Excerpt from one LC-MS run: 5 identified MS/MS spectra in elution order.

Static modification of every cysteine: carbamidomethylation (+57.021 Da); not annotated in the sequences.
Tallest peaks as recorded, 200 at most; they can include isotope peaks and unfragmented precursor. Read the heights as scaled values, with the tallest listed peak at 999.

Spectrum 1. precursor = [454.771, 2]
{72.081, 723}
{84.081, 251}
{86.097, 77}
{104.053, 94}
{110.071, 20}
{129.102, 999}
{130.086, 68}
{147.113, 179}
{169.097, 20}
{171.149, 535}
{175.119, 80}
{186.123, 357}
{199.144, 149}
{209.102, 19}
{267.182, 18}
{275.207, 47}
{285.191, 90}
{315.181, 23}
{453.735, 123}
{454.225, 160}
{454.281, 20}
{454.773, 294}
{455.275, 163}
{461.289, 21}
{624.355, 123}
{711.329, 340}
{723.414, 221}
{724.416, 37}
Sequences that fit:
1. GKVYWKK (0.99)
Chemical formula: C45H69N11O9; Bond coverage: 5 of 6; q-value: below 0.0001; Protein: DNA gyrase subunit A (gyrA, Q88M08); Residues whose order the peaks leave open: G1-K2
Peak assignments: [(129.102, "y1-18"), (72.081, "imm V"), (186.123, "b2"), (454.773, "precursor(2+)"), (84.081, "imm K-17"), (723.414, "y5"), (147.113, "y1"), (455.275, "precursor(2+) 13C"), (624.355, "y4"), (285.191, "b3"), (130.086, "y1-17"), (275.207, "y2"), (724.416, "y5 13C"), (315.181, "int. WK"), (461.289, "y3"), (169.097, "b2-17"), (267.182, "b3-18")]

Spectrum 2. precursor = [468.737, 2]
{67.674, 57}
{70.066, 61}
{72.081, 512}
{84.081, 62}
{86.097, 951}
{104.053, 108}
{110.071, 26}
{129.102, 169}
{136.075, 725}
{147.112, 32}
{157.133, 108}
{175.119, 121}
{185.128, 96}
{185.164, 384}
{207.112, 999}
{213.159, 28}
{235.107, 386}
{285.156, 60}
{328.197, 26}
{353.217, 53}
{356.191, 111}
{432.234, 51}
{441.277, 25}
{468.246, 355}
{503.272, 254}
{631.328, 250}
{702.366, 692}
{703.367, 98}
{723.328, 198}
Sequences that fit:
1. AYAQAWAR (0.99)
Chemical formula: C43H61N13O11; Bond coverage: 5 of 7; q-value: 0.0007; Protein: GNAT family N-acetyltransferase (PP_4942, Q88D85); Residues whose order the peaks leave open: A1-Y2, W6-A7
Peak assignments: [(207.112, "a2"), (136.075, "imm Y"), (702.366, "y6"), (235.107, "b2"), (503.272, "y4"), (631.328, "y5"), (175.119, "y1"), (703.367, "y6 13C"), (432.234, "y3")]

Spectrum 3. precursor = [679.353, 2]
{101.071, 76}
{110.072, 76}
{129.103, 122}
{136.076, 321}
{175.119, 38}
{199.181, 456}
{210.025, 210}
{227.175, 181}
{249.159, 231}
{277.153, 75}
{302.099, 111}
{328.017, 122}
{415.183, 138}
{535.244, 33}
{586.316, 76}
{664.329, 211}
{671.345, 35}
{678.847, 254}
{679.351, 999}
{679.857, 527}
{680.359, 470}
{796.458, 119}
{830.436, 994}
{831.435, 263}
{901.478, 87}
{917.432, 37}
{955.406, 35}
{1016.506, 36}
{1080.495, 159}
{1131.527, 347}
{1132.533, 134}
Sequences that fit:
1. LLDDAPVVSSEGR (0.99)
Chemical formula: C57H96N16O22; Bond coverage: 6 of 12; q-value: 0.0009; Protein: ATP-dependent helicase HrpB (hrpB, Q88DQ1); Residues whose order the peaks leave open: P6-V8, S9-G12
Peak assignments: [(679.351, "precursor(2+)"), (830.436, "y8"), (679.857, "precursor(2+) 13C"), (680.359, "precursor(2+) 13C2"), (199.181, "a2"), (1131.527, "y11"), (831.435, "y8 13C"), (227.175, "b2"), (415.183, "int. LDDA"), (1132.533, "y11 13C"), (302.099, "int. DDA"), (901.478, "y9"), (175.119, "y1"), (1016.506, "y10"), (535.244, "y5")]

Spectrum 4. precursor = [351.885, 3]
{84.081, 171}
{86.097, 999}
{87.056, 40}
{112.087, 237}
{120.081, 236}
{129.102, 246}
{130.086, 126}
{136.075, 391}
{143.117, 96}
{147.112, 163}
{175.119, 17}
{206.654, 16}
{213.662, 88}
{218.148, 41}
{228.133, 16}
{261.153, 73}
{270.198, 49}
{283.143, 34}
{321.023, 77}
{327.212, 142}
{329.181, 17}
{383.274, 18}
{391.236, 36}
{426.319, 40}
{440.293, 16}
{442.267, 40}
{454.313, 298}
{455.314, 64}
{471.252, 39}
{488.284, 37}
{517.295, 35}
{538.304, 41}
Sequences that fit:
1. GIRIPGLEAK (0.99)
Chemical formula: C47H84N14O13; Bond coverage: 6 of 9; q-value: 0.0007; Protein: LexA repressor 1 (lexA1, P0A153); Residues whose order the peaks leave open: G1-I2, G6-E8
Peak assignments: [(86.097, "imm L/I"), (129.102, "y1-18"), (112.087, "imm R-17"), (84.081, "imm K-17"), (147.112, "y1"), (327.212, "b3"), (130.086, "y1-17"), (143.117, "a2"), (218.148, "y2"), (442.267, "y8(2+)"), (517.295, "y5"), (383.274, "int. IRI"), (329.181, "y3-18"), (440.293, "b4")]

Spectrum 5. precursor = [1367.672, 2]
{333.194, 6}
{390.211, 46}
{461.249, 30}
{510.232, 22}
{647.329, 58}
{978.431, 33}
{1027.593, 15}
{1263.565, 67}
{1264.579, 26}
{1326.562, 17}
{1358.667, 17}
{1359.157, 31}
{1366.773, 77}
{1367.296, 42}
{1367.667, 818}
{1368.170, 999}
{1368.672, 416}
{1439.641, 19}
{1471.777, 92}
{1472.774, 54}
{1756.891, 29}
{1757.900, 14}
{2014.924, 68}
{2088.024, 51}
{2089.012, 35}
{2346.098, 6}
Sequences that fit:
1. GLTERFPIISIEDGLDESDWAGWK (0.90)
Chemical formula: C124H184N30O40; Bond coverage: 7 of 23; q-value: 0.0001; Protein: Enolase (eno, Q88MF9); Residues whose order the peaks leave open: G1-I9, S10-D13, G14-D16, E17-D19, W23-K24
Peak assignments: [(1368.170, "precursor(2+) 13C"), (1367.667, "precursor(2+)"), (1368.672, "precursor(2+) 13C2"), (1471.777, "b13"), (1263.565, "y11"), (647.329, "y5"), (1472.774, "b13 13C"), (2088.024, "b19"), (390.211, "y3"), (2089.012, "b19 13C"), (978.431, "y8"), (1359.157, "precursor-18(2+) 13C"), (461.249, "y4"), (1756.891, "b16"), (1358.667, "precursor-18(2+)"), (1027.593, "b9"), (1757.900, "b16 13C"), (333.194, "y2")]

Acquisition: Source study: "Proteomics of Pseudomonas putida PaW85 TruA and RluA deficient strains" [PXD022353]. Sample from Pseudomonas putida KT2440. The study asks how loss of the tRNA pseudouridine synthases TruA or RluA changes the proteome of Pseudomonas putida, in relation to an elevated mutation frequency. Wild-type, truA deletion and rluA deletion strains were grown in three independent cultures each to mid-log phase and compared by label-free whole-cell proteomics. Sample conditions: strain: PaW85 (KT2440 isogenic); material: whole cells; genotype: truA deletion; medium: M9 glucose + casamino acids; time: mid-log phase. For digestion, trypsin was used. Instrument for these spectra: LTQ Orbitrap XL.